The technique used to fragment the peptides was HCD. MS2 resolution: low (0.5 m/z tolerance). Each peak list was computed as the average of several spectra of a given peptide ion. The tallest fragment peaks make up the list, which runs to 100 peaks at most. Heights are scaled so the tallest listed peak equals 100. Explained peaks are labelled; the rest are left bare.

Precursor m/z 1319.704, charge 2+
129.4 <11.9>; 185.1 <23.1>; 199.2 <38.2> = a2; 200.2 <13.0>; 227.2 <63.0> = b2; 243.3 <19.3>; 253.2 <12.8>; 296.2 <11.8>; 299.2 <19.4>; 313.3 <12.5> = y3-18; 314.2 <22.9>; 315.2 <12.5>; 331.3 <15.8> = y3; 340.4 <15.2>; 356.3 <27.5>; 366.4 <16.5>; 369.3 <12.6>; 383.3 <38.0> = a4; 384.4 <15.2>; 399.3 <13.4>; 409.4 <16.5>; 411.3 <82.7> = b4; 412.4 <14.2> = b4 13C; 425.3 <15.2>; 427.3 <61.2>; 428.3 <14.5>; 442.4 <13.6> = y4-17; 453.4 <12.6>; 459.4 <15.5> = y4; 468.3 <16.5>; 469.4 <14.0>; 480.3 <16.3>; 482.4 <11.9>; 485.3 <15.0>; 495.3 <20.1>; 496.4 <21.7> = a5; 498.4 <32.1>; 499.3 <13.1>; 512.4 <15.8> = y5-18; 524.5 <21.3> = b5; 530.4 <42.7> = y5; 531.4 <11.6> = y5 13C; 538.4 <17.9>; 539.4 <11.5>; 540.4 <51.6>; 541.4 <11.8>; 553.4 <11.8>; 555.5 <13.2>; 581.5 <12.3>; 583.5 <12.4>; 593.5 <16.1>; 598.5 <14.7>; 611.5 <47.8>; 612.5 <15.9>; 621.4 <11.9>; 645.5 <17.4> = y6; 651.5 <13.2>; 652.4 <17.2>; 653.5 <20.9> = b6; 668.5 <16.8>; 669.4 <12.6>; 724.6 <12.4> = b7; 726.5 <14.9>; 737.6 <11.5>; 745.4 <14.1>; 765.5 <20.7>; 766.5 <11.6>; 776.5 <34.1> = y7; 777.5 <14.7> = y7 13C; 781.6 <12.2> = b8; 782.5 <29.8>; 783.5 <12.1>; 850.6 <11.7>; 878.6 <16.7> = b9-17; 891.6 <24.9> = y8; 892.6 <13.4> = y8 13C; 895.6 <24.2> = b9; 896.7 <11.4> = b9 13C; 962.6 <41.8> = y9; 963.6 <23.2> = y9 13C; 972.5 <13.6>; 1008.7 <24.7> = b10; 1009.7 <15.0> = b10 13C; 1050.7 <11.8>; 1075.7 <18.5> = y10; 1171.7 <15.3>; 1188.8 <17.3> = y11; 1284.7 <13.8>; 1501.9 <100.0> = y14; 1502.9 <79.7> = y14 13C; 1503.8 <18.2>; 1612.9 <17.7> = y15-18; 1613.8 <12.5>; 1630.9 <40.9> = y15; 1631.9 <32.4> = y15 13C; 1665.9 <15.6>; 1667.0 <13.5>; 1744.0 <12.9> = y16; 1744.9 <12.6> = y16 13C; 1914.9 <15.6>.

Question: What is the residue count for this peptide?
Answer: It has 25 residues.

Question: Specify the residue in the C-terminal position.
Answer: The residue is lysine (K).

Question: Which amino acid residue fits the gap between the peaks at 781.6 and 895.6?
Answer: The gap amounts to 114.0; the matching residue is asparagine (N) at residue mass 114.0.

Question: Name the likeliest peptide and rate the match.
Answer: ILALIEAGNIEPSELIADMDAQIAK
Conf.: very high

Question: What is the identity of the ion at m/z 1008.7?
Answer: m/z 1008.7 is labelled b10, which refers to the first 10 residues (ILALIEAGNI), charge 1+.

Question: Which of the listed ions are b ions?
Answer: b2, b4, b5, b6, b7, b8, b9 and b10.